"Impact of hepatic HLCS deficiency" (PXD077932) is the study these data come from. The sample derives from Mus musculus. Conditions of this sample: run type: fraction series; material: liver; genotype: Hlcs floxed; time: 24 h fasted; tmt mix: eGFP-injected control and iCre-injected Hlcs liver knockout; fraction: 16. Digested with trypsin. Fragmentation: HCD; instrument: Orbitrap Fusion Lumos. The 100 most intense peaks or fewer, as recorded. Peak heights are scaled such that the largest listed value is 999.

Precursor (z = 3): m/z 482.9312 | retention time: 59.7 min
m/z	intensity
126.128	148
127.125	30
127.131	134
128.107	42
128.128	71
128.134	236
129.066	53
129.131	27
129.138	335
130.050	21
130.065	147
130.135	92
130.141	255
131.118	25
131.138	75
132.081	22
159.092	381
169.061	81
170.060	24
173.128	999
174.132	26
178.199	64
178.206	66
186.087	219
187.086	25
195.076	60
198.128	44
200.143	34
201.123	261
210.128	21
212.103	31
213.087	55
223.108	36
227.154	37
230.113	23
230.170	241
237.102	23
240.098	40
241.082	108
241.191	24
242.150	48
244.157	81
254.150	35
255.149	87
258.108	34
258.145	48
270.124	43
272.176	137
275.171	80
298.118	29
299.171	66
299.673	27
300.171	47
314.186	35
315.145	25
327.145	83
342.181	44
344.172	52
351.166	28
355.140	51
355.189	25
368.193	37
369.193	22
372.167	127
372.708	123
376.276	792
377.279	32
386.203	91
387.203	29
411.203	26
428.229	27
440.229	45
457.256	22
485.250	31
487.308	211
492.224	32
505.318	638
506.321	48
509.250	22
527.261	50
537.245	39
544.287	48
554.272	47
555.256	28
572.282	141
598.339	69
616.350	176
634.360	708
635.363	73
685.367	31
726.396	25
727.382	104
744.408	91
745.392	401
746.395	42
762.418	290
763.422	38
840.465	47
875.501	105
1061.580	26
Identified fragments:
173.128	a2
376.276	y1
634.360	y3
505.318	y2
745.392	y4-NH3
159.092	W immonium
129.138	reporter ion
762.418	y4
201.123	b2
130.141	reporter ion
230.170	intact tag
128.134	reporter ion
186.087	internal GQ
487.308	y2-H2O
616.350	y3-H2O
126.128	reporter ion
572.282	b5
272.176	internal WL-CO
127.131	reporter ion
372.167	internal GQW
372.708	y4-H2O 2+
875.501	y5
130.135	reporter ion
386.203	b4
744.408	y4-H2O
244.157	y2-H2O 2+
131.138	reporter ion
635.363	y3 13C
128.128	reporter ion
299.171	internal LGQ
544.287	a5
506.321	y2 13C
242.150	internal LQ
258.145	b3
554.272	b5-H2O
300.171	internal WL
746.395	y4-NH3 13C
240.098	internal QE-H2O
763.422	y4 13C
368.193	b4-H2O
258.108	internal QE
377.279	y1 13C
485.250	internal LGQW
685.367	b6
127.125	reporter ion
387.203	b4 13C
555.256	b5-NH3
428.229	internal QWL
129.131	reporter ion
174.132	a2 13C
1061.580	y6
315.145	internal QW
230.113	internal QE-CO
Peptide call: SLGQWLQEEK[+229.1629] [confident, 99%]
Modified residues: a TMT 6/10/11-plex tag on K10
Precursor error: +0.0 ppm
Intensity explained: 80%
Backbone bonds with an ion: 8 of 9
Observed mass: 1445.772 Da
Order not shown by the fragments: S1-L2